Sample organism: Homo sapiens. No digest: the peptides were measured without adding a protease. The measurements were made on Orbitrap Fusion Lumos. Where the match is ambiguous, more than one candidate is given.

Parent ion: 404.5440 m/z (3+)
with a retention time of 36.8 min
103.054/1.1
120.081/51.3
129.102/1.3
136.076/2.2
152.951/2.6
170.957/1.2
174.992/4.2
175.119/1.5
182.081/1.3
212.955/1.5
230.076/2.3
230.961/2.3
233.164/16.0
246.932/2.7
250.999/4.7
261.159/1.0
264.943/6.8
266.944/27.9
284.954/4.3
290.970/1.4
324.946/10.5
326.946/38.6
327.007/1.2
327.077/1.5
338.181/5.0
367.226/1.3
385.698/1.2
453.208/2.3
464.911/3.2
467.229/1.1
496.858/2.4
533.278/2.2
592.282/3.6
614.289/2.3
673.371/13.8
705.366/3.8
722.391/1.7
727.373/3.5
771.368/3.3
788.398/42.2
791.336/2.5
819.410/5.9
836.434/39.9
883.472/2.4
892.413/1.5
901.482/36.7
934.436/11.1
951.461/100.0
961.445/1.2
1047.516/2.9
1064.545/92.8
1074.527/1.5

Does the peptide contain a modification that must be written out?
No modifications to list.

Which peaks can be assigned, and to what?
- 951.46: y7
- 1064.55: y8
- 120.08: immonium F
- 836.43: y6
- 233.16: a2
- 934.44: y7-NH3
- 819.41: y6-NH3
- 338.18: y2
- 705.37: y5-NH3
- 592.28: y4-NH3
- 1047.52: y8-NH3
- 453.21: y3
- 230.08: internal-DN
- 136.08: immonium Y
- 722.39: y5
- 182.08: y1
- 467.23: y7-H2O²⁺
- 261.16: b2

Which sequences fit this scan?
FIDNLRDRY
Confidence: 99%

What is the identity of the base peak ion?
m/z 951.461 is labelled y7, which refers to the last 7 residues (DNLRDRY), charge 1+.

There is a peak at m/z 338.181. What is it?
The m/z 338.181 peak is y2, meaning the last 2 residues (RY), charge 1+.